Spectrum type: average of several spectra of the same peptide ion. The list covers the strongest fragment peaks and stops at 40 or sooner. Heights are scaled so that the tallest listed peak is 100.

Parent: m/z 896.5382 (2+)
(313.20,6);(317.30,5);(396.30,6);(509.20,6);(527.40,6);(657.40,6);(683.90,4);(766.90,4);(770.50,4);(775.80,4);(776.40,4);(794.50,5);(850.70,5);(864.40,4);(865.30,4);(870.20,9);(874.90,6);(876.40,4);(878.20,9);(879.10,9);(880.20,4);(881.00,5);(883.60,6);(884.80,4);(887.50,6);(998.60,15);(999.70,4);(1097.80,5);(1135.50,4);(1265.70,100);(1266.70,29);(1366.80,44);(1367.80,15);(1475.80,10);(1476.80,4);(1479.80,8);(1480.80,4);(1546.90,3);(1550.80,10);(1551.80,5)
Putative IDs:
1. IQAITPAVDLIQLVAAR, probability 99%
Chemical formula: C81H142N22O23; Calculated mass: 1791.0618 Da; Species: Schizosaccharomyces pombe; Stretches of unproven order: I1-Q2, P6-A7, Q12-V14, A16-R17
Marked peaks:
| m/z | ion |
|---|---|
| 313.20 | b3+ |
| 317.30 | y3+ |
| 509.20 | b5-H2O+ |
| 527.40 | b5+ |
| 657.40 | y6+ |
| 683.90 | y13++ |
| 770.50 | y7+ |
| 776.40 | b8-H2O+ |
| 794.50 | b8+ |
| 883.60 | y8+ |
| 887.50 | p-H2O++ |
| 998.60 | y9+ |
| 999.70 | y9+ isotope |
| 1097.80 | y10+ |
| 1135.50 | b11+ |
| 1265.70 | y12+ |
| 1266.70 | y12+ isotope |
| 1366.80 | y13+ |
| 1367.80 | y13+ isotope |
| 1475.80 | b14+ |
| 1476.80 | b14+ isotope |
| 1479.80 | y14+ |
| 1480.80 | y14+ isotope |
| 1546.90 | b15+ |
| 1550.80 | y15+ |
| 1551.80 | y15+ isotope |

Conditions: Biological source: Schizosaccharomyces pombe. Note that fragmentation was by CID. Fragment masses are of low resolution, good to about 0.5 m/z.